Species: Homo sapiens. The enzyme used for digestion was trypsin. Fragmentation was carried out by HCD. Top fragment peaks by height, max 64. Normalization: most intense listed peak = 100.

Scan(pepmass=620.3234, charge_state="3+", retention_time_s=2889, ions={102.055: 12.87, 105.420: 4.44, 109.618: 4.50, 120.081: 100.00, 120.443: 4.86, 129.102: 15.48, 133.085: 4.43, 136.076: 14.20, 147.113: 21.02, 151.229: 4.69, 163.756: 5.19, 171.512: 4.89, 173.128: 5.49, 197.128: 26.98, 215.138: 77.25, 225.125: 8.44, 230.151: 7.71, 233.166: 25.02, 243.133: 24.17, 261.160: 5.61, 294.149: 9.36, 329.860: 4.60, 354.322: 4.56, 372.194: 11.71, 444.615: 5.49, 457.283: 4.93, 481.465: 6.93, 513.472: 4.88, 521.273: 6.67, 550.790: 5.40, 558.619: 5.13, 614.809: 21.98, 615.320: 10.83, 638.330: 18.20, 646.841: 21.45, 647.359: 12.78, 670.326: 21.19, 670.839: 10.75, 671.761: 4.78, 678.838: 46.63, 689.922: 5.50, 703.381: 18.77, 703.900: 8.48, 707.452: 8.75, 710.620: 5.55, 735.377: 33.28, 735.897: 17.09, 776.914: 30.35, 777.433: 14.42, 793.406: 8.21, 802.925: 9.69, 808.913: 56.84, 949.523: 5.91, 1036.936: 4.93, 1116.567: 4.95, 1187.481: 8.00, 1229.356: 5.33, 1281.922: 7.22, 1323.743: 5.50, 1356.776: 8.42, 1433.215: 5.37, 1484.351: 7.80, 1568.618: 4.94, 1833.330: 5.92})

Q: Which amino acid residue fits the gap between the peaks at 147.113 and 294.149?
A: Peak-to-peak difference 147.036; matches methionine (M) with oxidation, residue mass 147.035.

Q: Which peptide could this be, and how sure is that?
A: ELFIQQERFFLNM[+15.9949]K (0.99)

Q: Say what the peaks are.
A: 102.055 (a1), 120.081 (imm F), 129.102 (y1-H2O), 147.113 (y1), 215.138 (a2), 225.125 (b2-H2O), 230.151 (y2-CH4SO), 233.166 (int(LF-CO)), 243.133 (b2), 261.160 (int(LF)), 294.149 (y2), 372.194 (b3-H2O), 521.273 (y4), 614.809 (y9²⁺), 646.841 (y10-CH4SO²⁺), 670.326 (y10-NH3²⁺), 678.838 (y10²⁺), 703.381 (y11-CH4SO²⁺), 735.377 (y11²⁺), 776.914 (y12-CH4SO²⁺), 808.913 (y12²⁺)

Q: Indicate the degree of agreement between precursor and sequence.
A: Using the theoretical m/z of 620.3222, one obtains an error of +2.0 ppm.

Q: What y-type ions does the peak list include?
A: y1, y2, y4, y9, y10, y11 and y12.